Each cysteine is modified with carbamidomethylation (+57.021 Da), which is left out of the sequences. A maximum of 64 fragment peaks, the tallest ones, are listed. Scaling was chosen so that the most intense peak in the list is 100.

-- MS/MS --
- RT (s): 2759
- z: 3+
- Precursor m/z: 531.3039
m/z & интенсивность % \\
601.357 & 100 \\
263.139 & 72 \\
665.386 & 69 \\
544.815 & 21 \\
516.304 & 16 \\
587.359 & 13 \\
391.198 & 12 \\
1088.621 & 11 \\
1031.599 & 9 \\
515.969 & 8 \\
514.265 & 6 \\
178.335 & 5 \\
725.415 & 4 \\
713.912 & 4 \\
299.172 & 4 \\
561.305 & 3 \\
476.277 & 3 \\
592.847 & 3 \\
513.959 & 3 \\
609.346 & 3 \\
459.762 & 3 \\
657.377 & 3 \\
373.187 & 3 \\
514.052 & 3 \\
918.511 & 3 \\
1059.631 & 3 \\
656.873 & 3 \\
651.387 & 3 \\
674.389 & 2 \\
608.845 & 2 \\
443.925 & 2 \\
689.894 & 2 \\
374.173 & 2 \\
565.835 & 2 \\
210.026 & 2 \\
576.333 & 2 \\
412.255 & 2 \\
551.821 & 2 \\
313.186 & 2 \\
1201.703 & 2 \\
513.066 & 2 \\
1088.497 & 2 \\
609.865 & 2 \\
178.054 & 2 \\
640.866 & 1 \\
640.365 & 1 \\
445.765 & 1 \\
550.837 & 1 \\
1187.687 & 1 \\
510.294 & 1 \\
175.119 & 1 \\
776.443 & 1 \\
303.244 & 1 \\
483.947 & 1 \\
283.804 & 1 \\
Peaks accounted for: b12^2+ (601.357), y2 (263.139), b13^2+ (665.386), b11^2+ (544.815), b10^2+ (516.304), y3 (391.198), b11 (1088.621), b10 (1031.599), y13^2+ (725.415), b14^2+ (713.912), int(AVQ) (299.172), y5 (561.305), b12-17^2+ (592.847), b9^2+ (459.762), b13-17^2+ isotope (657.377), y3-18 (373.187), b9 (918.511), b13-17^2+ (656.873), y6 (674.389), y12^2+ (689.894), y3-17 (374.173), y10^2+ (576.333), int(AVQI) (412.255), b4 (313.186), b12 (1201.703), y11^2+ isotope (640.866), y11^2+ (640.365), y13^3+ (483.947)
Proposed sequence: AAAVQIHNLLGIQPF
Probability: 99%
Close rivals: none found
Modified residues: none; Precursor mass error: +1.0 ppm; Bonds covered: 10 of 14; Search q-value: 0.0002; Residues the ladder does not order: I6-L9

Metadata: This sample is of Staphylococcus aureus origin. Experimental condition: strain: USA300 JE2; material: cells; medium: tryptic soy agar with 100 mM MgCl2; time: 24 h growth; extract: streptavidin enrichment of probe-labelled proteins. The protease here was trypsin. MS2 spectra: CID, acquired on LTQ Orbitrap.